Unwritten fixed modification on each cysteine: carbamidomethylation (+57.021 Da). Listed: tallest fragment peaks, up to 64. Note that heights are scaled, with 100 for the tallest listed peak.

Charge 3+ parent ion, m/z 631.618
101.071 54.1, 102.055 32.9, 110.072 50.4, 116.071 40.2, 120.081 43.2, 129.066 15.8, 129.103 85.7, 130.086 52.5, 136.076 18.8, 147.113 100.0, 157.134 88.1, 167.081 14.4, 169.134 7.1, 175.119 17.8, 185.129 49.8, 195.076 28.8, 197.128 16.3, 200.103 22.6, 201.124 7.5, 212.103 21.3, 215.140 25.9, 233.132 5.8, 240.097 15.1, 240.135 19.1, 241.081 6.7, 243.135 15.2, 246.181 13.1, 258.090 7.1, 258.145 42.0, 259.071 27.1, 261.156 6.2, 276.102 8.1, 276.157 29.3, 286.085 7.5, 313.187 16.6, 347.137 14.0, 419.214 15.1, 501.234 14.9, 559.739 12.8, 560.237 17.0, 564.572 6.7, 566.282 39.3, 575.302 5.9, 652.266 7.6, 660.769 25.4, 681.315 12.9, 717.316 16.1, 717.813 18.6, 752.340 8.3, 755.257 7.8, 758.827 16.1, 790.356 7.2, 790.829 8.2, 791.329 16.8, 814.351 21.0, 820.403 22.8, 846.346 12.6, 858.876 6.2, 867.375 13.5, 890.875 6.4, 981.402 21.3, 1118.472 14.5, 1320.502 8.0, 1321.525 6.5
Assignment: LAQM(+15.99)ISDHNDADFE(+14.02)EK
Estimated confidence: probable, 90%
Modified residues: oxidation on M4 and methylation on E14
Molecular formula: C79H121N21O31S
Matched intensity: 68%
Bonds covered: 13 of 15
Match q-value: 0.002
Source protein: Ubiquitin-associated protein 2-like (UBAP2L, Q14157)
Precursor neutral mass: 1891.832 Da
Annotated peaks:
- y1, 147.113
- y2, 276.157
- y3, 419.214
- y4, 566.282
- y5, 681.315
- y6, 752.340
- y7, 867.375
- y8, 981.402
- y9, 1118.472
- y9++, 559.739
- y11++, 660.769
- y12++, 717.316
- y13++, 790.829
- b2, 185.129
- b3, 313.187
- y1-H2O, 129.103
- y1-NH3, 130.086
- y2-H2O, 258.145
- y11-NH3++, 652.266
- y13-CH4SO++, 758.827
- y14-NH3++, 846.346
- a2, 157.134
- int AQ, 200.103
- int IS, 201.124
- int QM(+15.99), 276.102
- int AQM(+15.99), 347.137
- Imm-Q, 101.071
- Imm-E, 102.055
- Imm-H, 110.072
- Imm-F, 120.081
- y9++ M+1, 560.237
- y12++ M+1, 717.813

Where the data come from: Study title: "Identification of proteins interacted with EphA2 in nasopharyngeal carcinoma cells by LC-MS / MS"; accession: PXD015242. Species sampled: Homo sapiens. Recorded for this sample: strain: 5-8F nasopharyngeal carcinoma cell line; material: cell lysate; health: nasopharyngeal carcinoma; extract: anti-EphA2 co-immunoprecipitate, SDS-PAGE in-gel tryptic digest. Cleavage enzyme: trypsin. The measurements used Q Exactive as the mass spectrometer and HCD for fragmentation.